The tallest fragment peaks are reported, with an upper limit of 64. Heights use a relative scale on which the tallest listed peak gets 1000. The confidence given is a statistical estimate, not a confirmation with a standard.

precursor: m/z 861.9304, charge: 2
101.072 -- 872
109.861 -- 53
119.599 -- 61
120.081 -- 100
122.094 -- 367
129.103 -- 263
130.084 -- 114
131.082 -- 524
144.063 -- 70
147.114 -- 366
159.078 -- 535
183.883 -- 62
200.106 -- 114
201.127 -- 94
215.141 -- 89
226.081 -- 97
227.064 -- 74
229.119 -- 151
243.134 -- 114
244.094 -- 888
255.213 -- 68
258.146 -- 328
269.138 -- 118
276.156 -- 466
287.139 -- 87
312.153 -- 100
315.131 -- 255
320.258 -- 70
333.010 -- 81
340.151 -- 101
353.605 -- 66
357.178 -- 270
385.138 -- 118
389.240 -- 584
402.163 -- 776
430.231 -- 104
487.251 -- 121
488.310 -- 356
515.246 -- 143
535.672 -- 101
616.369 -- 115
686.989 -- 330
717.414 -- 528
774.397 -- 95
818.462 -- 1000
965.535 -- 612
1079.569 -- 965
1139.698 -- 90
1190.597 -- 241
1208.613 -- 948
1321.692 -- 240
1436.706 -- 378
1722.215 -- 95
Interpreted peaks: [(101.072, "Q immonium"), (120.081, "F immonium"), (129.103, "y1-H2O"), (130.084, "y1-NH3"), (131.082, "a2"), (147.114, "y1"), (159.078, "b2"), (215.141, "int(LE-CO)"), (229.119, "int(DL)"), (243.134, "int(LE)"), (244.094, "int(QD)"), (258.146, "y2-H2O"), (276.156, "y2"), (287.139, "b3"), (315.131, "int(AQD)"), (357.178, "int(QDL)"), (385.138, "b4-NH3"), (389.240, "y3"), (402.163, "b4"), (430.231, "int(TTQV)"), (487.251, "a5"), (488.310, "y4"), (515.246, "b5"), (616.369, "y5"), (717.414, "y6"), (774.397, "y13-NH3 2+"), (818.462, "y7"), (965.535, "y8"), (1079.569, "y9"), (1190.597, "y10-H2O"), (1208.613, "y10"), (1321.692, "y11"), (1436.706, "y12")]
Call: SAQDLENFTTQVIEK, probability 99%
Modifications: none; Chemical formula: C74H119N19O28; Calculated mass: 1721.8472 Da; Precursor mass error: -0.5 ppm

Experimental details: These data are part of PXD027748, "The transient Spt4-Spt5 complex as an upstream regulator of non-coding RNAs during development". The sample was taken from Paramecium tetraurelia. Proteolysis: trypsin. Data acquired on Q Exactive.